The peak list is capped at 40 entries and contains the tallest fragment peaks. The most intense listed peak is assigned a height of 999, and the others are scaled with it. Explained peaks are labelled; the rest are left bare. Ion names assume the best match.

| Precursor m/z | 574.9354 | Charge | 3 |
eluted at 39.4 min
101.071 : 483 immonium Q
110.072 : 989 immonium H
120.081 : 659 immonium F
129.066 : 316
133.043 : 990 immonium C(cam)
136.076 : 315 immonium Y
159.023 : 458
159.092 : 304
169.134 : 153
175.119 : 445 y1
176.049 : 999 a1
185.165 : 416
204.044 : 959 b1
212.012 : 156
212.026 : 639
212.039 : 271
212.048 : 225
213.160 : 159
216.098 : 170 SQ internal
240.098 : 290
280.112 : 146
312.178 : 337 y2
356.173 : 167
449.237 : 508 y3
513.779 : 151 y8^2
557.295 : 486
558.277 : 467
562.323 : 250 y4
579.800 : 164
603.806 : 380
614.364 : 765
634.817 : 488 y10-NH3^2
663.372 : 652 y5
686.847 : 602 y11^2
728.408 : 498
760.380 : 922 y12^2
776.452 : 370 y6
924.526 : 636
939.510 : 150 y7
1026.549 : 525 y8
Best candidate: [+43.0058]-C[+57.0215]FSQMSYLTIHHR
How sure: 0.99
Mods: carbamylation on the N-terminus and carbamidomethylation on C1
Molecular formula: C74H111N23O21S2
Monoisotopic mass: 1721.7766 Da
Protein match: Zinc finger protein 12 (ZNF12, P17014)
Residues: 613-625
Taxon: Homo sapiens
Precursor neutral mass: 1721.784 Da
Order not shown by the fragments: S3-M5

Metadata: Organism: Homo sapiens. The sample: strain: U2OS; material: cells; method: Q Exactive HF; fraction: F6. enzyme=trypsin. The method of fragmentation was HCD.